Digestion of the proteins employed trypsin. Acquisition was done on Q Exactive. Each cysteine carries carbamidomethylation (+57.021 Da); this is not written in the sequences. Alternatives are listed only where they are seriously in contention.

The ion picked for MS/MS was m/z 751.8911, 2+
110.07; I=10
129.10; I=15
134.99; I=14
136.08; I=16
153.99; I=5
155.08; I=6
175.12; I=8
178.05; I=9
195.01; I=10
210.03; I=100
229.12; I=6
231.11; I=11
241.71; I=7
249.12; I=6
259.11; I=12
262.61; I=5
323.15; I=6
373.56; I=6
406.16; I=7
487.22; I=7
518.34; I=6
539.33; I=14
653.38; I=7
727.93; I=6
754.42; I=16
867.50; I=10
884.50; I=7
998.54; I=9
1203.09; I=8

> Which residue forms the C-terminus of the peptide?
That is arginine (R).

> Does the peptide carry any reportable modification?
None to report.

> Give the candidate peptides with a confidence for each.
EFEVMITNPGPLR (firm)

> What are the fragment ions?
175.12: y(1), 249.12: a(2), 259.11: b(2)-H2O, 406.16: b(3), 487.22: b(4)-H2O, 539.33: y(5), 653.38: y(6), 754.42: y(7), 867.50: y(8), 998.54: y(9)